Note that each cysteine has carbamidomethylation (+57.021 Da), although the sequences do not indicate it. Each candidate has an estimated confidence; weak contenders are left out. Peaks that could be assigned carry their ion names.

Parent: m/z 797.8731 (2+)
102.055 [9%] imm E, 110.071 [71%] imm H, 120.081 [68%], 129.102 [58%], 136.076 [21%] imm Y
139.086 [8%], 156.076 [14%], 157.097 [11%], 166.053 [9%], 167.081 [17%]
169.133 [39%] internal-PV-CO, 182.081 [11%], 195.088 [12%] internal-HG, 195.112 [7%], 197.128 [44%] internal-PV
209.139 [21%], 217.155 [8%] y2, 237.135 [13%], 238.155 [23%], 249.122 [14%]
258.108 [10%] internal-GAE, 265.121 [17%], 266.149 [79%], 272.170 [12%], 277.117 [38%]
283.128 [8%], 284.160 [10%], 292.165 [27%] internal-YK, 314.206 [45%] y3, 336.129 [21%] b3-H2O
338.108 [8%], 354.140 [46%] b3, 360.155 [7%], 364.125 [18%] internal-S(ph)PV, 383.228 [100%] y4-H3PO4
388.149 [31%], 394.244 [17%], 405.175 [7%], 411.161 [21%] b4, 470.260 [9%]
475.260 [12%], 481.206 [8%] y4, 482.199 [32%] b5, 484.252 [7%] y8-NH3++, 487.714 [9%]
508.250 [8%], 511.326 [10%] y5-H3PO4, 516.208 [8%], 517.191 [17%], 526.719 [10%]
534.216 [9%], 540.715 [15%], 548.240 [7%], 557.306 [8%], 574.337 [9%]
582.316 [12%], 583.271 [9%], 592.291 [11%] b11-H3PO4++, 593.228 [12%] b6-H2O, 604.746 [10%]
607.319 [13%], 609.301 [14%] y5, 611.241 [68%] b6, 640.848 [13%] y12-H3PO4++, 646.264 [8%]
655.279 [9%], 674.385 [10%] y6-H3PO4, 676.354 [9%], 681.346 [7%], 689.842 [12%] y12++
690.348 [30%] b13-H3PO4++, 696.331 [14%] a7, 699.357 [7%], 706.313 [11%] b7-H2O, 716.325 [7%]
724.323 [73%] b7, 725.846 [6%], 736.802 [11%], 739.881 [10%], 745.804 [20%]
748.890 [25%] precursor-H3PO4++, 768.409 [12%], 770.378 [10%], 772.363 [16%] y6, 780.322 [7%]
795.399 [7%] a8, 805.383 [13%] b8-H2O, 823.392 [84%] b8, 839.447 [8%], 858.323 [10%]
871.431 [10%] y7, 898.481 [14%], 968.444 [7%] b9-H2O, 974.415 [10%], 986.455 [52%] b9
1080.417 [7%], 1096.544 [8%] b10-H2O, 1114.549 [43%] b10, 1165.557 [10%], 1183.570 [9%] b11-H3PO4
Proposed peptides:
1. TDHGAEIVYKS(ph)PVV | fairly high, 90%
Modified residues: phosphorylation on S11
Precursor error: -7.7 ppm
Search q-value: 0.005
Precursor neutral mass: 1593.732 Da
Cleavage: one end was not made by the enzyme

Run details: The specimen is from Homo sapiens. Conditions of this sample: material: recombinant tau 0N4R protein; genotype: wild type tau; treatment: PKA then SAPK4 phosphorylation. Digestion of the proteins employed trypsin. Instrument for these spectra: Q Exactive.